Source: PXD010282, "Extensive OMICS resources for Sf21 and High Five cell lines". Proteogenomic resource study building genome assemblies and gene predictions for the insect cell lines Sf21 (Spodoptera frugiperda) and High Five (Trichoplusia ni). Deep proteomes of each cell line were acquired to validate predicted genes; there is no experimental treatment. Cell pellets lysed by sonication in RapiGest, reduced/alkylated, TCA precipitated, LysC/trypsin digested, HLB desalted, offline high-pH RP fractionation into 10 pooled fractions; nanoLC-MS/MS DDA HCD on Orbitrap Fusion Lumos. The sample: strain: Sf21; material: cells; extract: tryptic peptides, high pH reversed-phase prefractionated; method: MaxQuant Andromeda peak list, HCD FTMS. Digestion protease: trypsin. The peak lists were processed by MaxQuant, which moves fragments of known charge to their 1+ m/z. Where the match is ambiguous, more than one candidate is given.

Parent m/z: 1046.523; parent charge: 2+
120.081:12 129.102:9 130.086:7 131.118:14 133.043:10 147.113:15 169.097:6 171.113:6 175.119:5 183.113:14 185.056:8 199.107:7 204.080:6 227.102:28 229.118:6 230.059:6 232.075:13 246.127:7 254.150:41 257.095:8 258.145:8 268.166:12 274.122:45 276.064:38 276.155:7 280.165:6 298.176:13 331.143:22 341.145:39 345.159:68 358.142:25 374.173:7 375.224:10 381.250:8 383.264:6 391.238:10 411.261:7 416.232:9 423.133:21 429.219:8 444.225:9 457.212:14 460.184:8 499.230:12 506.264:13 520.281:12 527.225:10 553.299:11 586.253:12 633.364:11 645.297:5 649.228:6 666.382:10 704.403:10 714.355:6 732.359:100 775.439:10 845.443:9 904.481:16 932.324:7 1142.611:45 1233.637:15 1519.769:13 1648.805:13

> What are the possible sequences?
1. IC[+57.0215]AVEGTQSEIEAALEMIK (99%)

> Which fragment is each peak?
y1-H2O (129.102) | y1-NH3 (130.086) | imm C(cam) (133.043) | y1 (147.113) | a2 (246.127) | b2 (274.122) | C[+57.0215]AV internal (331.143) | b3 (345.159) | LEM internal (374.173) | y3 (391.238) | a4 (416.232) | b4 (444.225) | C[+57.0215]AVE internal (460.184) | y4 (520.281) | y5 (633.364) | y6 (704.403) | y7 (775.439) | y8 (904.481) | y11 (1233.637) | y14 (1519.769) | y15 (1648.805)